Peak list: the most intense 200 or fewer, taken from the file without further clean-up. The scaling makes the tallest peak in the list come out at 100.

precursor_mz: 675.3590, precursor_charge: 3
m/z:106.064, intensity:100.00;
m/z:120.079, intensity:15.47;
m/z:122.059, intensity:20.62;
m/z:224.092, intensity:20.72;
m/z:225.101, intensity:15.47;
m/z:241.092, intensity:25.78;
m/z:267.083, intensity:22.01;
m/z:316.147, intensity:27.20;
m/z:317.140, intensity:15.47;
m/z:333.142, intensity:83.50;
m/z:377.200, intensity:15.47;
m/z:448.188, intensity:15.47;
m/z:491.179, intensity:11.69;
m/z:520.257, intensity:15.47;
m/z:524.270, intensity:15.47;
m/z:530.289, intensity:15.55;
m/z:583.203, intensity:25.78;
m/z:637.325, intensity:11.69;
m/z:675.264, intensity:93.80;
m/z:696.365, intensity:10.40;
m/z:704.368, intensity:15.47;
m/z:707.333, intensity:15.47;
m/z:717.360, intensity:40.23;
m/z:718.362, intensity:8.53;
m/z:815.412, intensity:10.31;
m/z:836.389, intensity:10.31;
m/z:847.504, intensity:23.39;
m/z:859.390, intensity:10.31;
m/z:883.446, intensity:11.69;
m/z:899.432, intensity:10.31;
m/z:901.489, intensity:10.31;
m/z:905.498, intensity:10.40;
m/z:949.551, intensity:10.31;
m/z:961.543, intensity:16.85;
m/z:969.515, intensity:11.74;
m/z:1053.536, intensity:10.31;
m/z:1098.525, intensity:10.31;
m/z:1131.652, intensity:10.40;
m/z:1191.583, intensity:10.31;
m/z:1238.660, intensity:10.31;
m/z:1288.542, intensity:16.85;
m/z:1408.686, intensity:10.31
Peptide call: GLLSVFPADYNPLLFTEK [probable, 90%]
Modified residues: none | Chemical formula: C97H146N20O27 | Calculated monoisotopic mass: 2023.0666 Da | Precursor error: -5.7 ppm | Matched intensity: 12% | Backbone bonds with an ion: 5 of 17 | Source protein: DNA repair and recombination protein RAD54B (RAD54B, Q9Y620) | Location: 622-639 | Organism: Homo sapiens | Residues the ladder does not order: G1-F6, P7-Y10, P12-L14, T16-K18
Fragment ions: 377.200: y3, 524.270: y4, 847.504: y7, 961.543: y8, 704.368: y12 2+, 120.079: Imm-F

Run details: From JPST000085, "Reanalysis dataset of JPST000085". The sample material stems from Homo sapiens. Experimental condition: strain: 585A1 induced pluripotent stem cell line; material: cells. Protease: trypsin. Instrument: TripleTOF 5600.